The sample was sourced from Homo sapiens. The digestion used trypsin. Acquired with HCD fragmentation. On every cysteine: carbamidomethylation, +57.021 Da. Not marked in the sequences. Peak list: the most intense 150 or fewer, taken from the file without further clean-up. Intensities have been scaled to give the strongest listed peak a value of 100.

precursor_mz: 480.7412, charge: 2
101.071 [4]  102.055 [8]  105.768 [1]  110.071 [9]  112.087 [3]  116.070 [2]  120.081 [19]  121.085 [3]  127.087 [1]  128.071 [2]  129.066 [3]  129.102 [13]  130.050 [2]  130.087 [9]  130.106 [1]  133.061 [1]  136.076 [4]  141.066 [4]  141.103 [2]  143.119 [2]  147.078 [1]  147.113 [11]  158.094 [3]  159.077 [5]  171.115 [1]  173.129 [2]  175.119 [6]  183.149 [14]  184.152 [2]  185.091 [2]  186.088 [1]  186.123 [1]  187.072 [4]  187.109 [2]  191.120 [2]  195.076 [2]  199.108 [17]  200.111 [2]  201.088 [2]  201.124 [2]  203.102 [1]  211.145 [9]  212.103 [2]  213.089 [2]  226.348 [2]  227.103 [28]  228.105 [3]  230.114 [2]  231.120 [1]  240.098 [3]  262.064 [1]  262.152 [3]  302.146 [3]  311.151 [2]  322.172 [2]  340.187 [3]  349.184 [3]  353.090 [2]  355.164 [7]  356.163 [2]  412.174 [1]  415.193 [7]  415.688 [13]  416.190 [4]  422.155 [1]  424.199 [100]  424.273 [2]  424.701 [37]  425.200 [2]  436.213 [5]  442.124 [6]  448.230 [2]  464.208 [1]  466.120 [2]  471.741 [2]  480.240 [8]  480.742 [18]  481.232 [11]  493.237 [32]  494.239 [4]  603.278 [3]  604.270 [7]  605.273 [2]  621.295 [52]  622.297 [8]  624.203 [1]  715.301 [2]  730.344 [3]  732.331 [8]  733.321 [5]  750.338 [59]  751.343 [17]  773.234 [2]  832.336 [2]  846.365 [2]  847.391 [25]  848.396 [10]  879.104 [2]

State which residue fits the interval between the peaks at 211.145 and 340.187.
The gap comes to 129.042. The residue that fits is glutamate (E), residue mass 129.043.

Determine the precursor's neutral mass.
That works out to 959.468 Da: (m/z − 1.00728) × 2.

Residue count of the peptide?
Number of residues: 9.

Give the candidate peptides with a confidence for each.
LPEQGSSSR
ID confidence: 99%
Alternatives: nothing close

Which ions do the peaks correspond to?
- 424.199: y8^2
- 750.338: y7
- 621.295: y6
- 424.701: y8^2 isotope
- 493.237: y5
- 227.103: int. PE
- 847.391: y8
- 480.742: prec^2
- 751.343: y7 isotope
- 199.108: int. PE-CO
- 183.149: a2
- 415.688: y8-NH3^2
- 848.396: y8 isotope
- 211.145: b2
- 622.297: y6 isotope
- 732.331: y7-H2O
- 102.055: immonium E
- 604.270: y6-NH3
- 415.193: y8-H2O^2
- 355.164: int. PEQ
- 175.119: y1
- 436.213: y4
- 494.239: y5 isotope
- 416.190: y8-NH3^2 isotope
- 101.071: immonium Q
- 349.184: y3
- 228.105: int. PE isotope
- 340.187: b3
- 262.152: y2
- 302.146: y6-H2O^2
- 158.094: y1-NH3
- 112.087: immonium R-NH3
- 605.273: y6-NH3 isotope
- 200.111: int. PE-CO isotope
- 471.741: prec-H2O^2
- 425.200: y8^2 2nd isotope
- 311.151: y6^2
- 184.152: a2 isotope
- 186.088: int. QG